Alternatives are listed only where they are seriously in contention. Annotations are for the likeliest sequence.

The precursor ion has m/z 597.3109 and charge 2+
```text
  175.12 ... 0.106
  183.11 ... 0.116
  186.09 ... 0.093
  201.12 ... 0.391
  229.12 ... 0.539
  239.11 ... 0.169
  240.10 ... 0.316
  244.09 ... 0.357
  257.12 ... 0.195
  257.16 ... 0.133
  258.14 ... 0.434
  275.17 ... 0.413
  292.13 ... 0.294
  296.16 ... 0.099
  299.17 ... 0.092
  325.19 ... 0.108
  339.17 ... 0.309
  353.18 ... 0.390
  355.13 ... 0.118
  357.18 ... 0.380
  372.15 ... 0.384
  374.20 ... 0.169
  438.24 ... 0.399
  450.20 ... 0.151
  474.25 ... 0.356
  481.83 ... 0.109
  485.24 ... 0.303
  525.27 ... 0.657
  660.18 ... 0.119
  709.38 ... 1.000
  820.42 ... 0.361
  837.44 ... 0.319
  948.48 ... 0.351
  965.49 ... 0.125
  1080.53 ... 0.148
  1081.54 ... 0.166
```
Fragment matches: 275.17 = y2+ +QK, 438.24 = y3+ +Y, 525.27 = y4+ +S, 709.38 = y6+ +IA, 837.44 = y7+ +Q, 1080.53 = y9+ +DQ, 229.12 = b2+ +LD, 357.18 = b3+ +Q, 485.24 = b4+ +Q, 257.16 = y2-H2O+, 258.14 = y2-NH3+, 820.42 = y7-NH3+, 948.48 = y8-NH3+, 474.25 = y8-H2O++, 339.17 = b3-H2O+, 201.12 = a2+, 244.09 = internal DQ, 257.12 = internal QQ, 292.13 = internal YQ, 372.15 = internal DQQ, 450.20 = internal ASYQ, 1081.54 = y9+ isotope
Best match: LDQQIASYQK
Confidence in the match: 0.99
Mods: none
Chemical formula: C52H84N14O18
Calculated monoisotopic mass: 1192.6088 Da
Precursor mass error: -1.3 ppm
Explained intensity: 79%
Cleavages seen: 7 of 9
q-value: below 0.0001
Stretches of unproven order: I5-A6, Q9-K10

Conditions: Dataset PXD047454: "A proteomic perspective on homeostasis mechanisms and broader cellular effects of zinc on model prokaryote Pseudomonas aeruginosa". The sample under study is from Pseudomonas aeruginosa PAO1. Recorded for this sample: material: cells; medium: M9 minimal medium; time: 16 h (mid-log phase). Enzyme: trypsin. Instrument for these spectra: Q Exactive.